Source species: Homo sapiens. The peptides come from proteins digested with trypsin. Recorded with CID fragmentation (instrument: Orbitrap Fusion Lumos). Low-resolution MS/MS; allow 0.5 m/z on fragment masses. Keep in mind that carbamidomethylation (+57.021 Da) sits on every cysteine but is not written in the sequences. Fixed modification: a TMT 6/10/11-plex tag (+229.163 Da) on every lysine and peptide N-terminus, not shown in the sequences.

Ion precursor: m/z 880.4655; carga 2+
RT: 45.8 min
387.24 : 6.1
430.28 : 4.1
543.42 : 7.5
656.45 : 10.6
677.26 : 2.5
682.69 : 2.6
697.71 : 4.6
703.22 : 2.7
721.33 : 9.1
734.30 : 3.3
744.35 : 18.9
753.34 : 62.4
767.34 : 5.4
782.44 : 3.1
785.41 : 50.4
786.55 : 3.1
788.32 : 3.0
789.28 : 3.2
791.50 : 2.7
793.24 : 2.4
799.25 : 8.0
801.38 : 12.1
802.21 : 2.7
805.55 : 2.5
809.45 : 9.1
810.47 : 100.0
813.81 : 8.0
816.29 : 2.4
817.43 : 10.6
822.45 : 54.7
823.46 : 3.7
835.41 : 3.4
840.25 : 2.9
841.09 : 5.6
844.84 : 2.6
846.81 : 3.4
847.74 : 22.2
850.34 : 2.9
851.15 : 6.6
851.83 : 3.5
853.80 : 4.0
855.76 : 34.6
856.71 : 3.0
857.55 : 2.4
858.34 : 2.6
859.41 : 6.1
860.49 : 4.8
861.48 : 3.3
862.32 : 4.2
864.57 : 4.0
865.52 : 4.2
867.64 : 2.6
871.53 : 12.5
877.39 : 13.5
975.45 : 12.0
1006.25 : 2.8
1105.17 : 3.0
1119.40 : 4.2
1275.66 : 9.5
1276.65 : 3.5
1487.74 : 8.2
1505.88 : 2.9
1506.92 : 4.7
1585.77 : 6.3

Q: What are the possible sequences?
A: SLLLEPPRGT(+79.97)PDR
Estimated probability: 0.99
Other contenders: none

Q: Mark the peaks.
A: 785.41 is b5, 744.35 is b12-H3PO4++, 877.39 is y8-H3PO4, 871.53 is p-H2O++, 975.45 is y8, 656.45 is b4, 1275.66 is b10-H3PO4, 1487.74 is b12-H3PO4, 543.42 is b3, 1585.77 is b12, 387.24 is y3, 430.28 is b2, 864.57 is b6-H2O, 1276.65 is b10-H3PO4 iso1, 786.55 is b5 iso1